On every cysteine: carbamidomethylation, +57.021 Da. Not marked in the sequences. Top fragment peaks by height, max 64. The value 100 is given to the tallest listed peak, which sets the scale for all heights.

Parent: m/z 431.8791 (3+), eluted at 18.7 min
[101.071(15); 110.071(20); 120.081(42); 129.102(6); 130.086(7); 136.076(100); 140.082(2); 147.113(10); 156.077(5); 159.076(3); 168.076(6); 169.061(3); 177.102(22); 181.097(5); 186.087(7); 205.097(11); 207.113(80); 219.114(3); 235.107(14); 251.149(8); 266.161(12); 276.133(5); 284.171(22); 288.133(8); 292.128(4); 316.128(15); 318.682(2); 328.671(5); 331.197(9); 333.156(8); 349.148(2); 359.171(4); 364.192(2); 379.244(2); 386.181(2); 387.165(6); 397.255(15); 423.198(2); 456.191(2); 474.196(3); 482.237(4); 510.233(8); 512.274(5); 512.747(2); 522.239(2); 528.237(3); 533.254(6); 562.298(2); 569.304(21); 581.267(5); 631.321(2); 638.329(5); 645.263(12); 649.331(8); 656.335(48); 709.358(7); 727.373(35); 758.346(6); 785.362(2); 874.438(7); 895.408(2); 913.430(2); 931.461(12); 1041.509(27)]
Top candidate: FQSGFYEFIR
Confidence in the match: 90%
Lower-ranked matches: none
Theoretical neutral mass: 1292.6190 Da | Explained intensity: 31% | Source protein: 2EXR domain-containing protein (SMACR_06153, A0A8S8ZD76) | Order not shown by the fragments: F1-Q2, Y6-R10
Interpreted peaks:
- y5, 727.373
- y5²⁺, 364.192
- y6, 874.438
- y7, 931.461
- b2, 276.133
- y5-H2O, 709.358
- internal SGF, 292.128
- Q immonium, 101.071
- F immonium, 120.081
- Y immonium, 136.076
Probably co-isolated: IRYESLSDPSK (3+), giving y1 147.113, y3 331.197, y5 533.254, b4 562.298, b5 649.331

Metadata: The sample was prepared from Sordaria macrospora. Conditions of this sample: strain: R19027 (wild type); genotype: wild type; genome: PRJNA391581; material: mycelium; time: 7 days; medium: BMM liquid medium; method: trypsin digestion, pH 8. The enzyme used for digestion was trypsin.